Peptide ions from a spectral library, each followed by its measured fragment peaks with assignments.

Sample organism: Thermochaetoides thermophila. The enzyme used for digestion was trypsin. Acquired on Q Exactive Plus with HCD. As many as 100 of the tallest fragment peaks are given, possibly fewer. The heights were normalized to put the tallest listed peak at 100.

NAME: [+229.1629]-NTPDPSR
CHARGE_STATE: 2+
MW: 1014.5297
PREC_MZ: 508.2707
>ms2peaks
110.071;1,
112.086;1 <R-NH3 immonium>,
158.092;2 <y(1)-NH3>,
173.462;2,
173.472;2,
175.118;14 <y(1)>,
185.092;1 <internal PS>,
230.169;7 <cleaved tag>,
239.149;6,
245.123;2 <y(2)-NH3>,
248.180;3,
262.150;2 <y(2)>,
265.165;1,
272.170;2,
311.182;2,
316.217;1 <a(1)>,
341.192;6 <y(3)-H2O>,
342.175;6 <y(3)-NH3>,
344.212;6 <b(1)>,
359.182;1,
359.202;100 <y(3)>,
401.233;2,
417.264;3 <a(2)>,
445.260;10 <b(2)>,
486.257;2,
487.928;1,
488.261;1,
499.263;2 <p-H2O++>,
499.759;1 <p-NH3++>,
517.759;4,
553.279;2,
559.337;2,
571.281;2 <y(5)>,
585.354;5,
598.304;1,
613.309;5,
639.331;1 <b(4)-H2O>,
640.312;3 <b(4)-NH3>,
656.337;4,
657.339;99 <b(4)>,
672.322;1 <y(6)>,
699.349;1,
733.382;10,
744.369;1,
786.372;2,
813.429;1 <a(6)>,
841.428;2 <b(6)>,
857.409;4,
858.406;10
//
Est. probability: 99%

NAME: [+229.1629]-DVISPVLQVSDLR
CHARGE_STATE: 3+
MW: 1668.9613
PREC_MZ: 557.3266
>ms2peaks
101.071;2 <Q immonium>,
110.071;3,
120.080;3,
136.075;2,
157.096;2 <internal SP-CO>,
158.092;2 <y(1)-NH3>,
169.133;13 <internal PV-CO>,
173.462;4,
173.472;4,
175.118;12 <y(1)>,
182.128;1,
183.112;4 <internal IS-H2O>,
185.091;1 <internal SP>,
197.128;8 <internal PV>,
200.139;2 <internal QV-CO>,
201.123;1 <internal IS>,
211.107;1,
225.122;2,
228.133;1 <internal QV>,
230.170;4 <cleaved tag>,
242.149;13 <internal LQ>,
248.180;3,
265.180;1,
271.175;5 <y(2)-NH3>,
284.160;2 <internal SPV>,
288.202;84 <y(2)>,
298.138;1,
301.189;1,
302.134;1 <internal VSD>,
310.211;3 <internal PVL>,
313.688;13,
322.693;4,
341.217;2 <internal VLQ>,
345.196;9 <b(1)>,
349.211;1,
350.192;6 <y(6)-H2O++>,
357.222;2,
362.214;7,
371.219;6,
376.275;2,
386.201;1 <y(3)-NH3>,
386.243;1,
387.246;2,
403.229;6 <y(3)>,
412.179;2,
413.165;2,
416.269;6 <a(2)>,
420.753;3,
438.269;2 <internal PVLQ>,
443.260;1,
444.264;28 <b(2)>,
472.299;4,
473.235;2 <y(4)-NH3>,
488.302;2,
490.261;34 <y(4)>,
513.799;2 <y(9)++>,
529.353;4 <a(3)>,
542.055;2,
546.570;1,
571.319;1 <y(5)-H2O>,
572.304;2 <y(5)-NH3>,
589.329;58 <y(5)>,
590.858;1,
593.313;2,
600.390;2,
607.815;1,
614.368;2,
616.386;5 <a(4)>,
625.368;3,
626.369;86 <b(4)-H2O>,
643.378;4,
644.380;100 <b(4)>,
679.434;5,
682.352;1,
697.416;1,
699.375;9 <y(6)-H2O>,
700.361;20 <y(6)-NH3>,
706.394;4,
711.420;1,
717.387;65 <y(6)>,
723.423;5 <b(5)-H2O>,
741.433;7 <b(5)>,
795.433;8,
811.502;1,
812.508;20 <a(6)>,
813.443;2 <y(7)-NH3>,
822.486;1 <b(6)-H2O>,
830.471;70 <y(7)>,
837.439;1,
839.500;3,
840.501;92 <b(6)>,
912.519;3 <y(8)-NH3>,
925.588;2 <a(7)>,
929.539;8 <y(8)>,
953.584;16 <b(7)>,
966.480;2,
1026.591;7 <y(9)>,
1081.640;2 <b(8)>
//
Est. probability: 99%

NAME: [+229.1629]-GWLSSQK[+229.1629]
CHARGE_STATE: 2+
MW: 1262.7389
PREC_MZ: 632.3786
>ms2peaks
110.071;9,
133.043;2,
136.075;3,
155.126;2,
173.149;5,
173.461;3,
173.470;11,
175.119;5,
175.156;2,
176.159;4,
186.152;4,
188.159;6,
230.170;90 <cleaved tag>,
248.180;14,
259.196;3 <a(1)>,
287.191;17 <b(1)>,
313.243;3,
330.269;4,
343.254;2,
365.237;10,
376.275;38 <y(1)>,
393.232;23,
404.751;3,
433.298;2,
440.289;2,
445.274;13 <a(2)>,
447.312;8,
454.286;3,
473.269;27 <b(2)>,
475.342;2,
476.262;3,
489.361;2,
497.311;3,
504.334;9 <y(2)>,
511.306;8,
539.820;2,
540.300;13,
544.292;2,
544.331;2,
547.831;6,
552.827;2,
557.350;5,
558.360;6 <a(3)>,
560.397;2,
561.357;12,
561.831;7,
572.396;3,
583.299;2,
586.353;21 <b(3)>,
591.365;17 <y(3)>,
596.309;2,
596.813;2,
602.307;4,
609.367;2,
609.867;2,
610.374;3,
617.371;6,
623.371;10 <p-H2O++>,
623.870;12 <p-H2O++ isotope>,
624.856;3,
626.353;2,
661.409;2,
673.386;12 <b(4)>,
675.372;4,
678.397;33 <y(4)>,
699.497;2,
703.367;10,
708.343;6,
716.358;2,
724.419;15,
732.422;2 <a(5)>,
753.906;2,
754.422;2,
760.417;8 <b(5)>,
777.446;2,
788.399;2,
790.454;4,
791.483;21 <y(5)>,
817.408;12,
824.439;2,
860.476;4 <a(6)>,
869.469;3,
870.465;6 <b(6)-H2O>,
871.485;26,
888.468;10 <b(6)>,
889.461;6,
903.531;3,
906.487;13,
977.560;8 <y(6)>,
1034.574;27,
1076.578;2,
1078.596;2,
1088.599;4,
1089.591;7,
1090.581;5,
1091.597;7,
1105.608;29,
1106.608;100,
1108.619;78,
1109.620;93
//
Est. probability: 90%